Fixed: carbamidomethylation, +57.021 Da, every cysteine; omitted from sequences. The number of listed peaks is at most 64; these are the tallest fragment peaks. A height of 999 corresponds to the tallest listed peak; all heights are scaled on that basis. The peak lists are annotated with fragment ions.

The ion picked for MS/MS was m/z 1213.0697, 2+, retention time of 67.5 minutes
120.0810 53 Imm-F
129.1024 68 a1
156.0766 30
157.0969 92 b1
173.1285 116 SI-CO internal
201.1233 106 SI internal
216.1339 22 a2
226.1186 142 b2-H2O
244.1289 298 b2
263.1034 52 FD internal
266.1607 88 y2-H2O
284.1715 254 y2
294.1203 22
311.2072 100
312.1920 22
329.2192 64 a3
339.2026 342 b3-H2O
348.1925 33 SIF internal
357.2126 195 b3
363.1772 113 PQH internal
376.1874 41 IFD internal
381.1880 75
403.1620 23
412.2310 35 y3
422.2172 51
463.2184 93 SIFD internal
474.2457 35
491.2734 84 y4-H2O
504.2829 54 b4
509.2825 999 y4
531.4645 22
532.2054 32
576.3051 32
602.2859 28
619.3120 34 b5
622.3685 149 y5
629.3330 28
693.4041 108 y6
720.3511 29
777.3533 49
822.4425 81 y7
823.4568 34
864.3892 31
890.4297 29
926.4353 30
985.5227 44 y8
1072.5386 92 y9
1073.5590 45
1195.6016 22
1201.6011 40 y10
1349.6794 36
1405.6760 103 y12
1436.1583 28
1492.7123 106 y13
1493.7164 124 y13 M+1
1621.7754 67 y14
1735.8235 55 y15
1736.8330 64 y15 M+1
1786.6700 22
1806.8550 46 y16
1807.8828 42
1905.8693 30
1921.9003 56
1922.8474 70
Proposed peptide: (+43.01)-LSIFDANESGFESYEALPQHK
Confidence: firm, 99%
Lower-ranked matches: none in contention
Formula: C108H157N27O37
Precursor error: +0.6 ppm
Intensity explained: 81%
Bonds covered: 18 of 20
Source protein: DNA (cytosine-5)-methyltransferase 1 (DNMT1, P26358)
Position in protein: 386-406
Organism: Homo sapiens

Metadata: Organism(s): Homo sapiens. Recorded for this sample: clinical group: histologically normal; time: adult; material: monocytes; extract: basic reversed-phase peptide fractionation; method: basic reversed-phase fractionation, LTQ Orbitrap Elite; fraction: 14. The proteins underwent trypsin digestion. For these spectra the fragmentation method was HCD.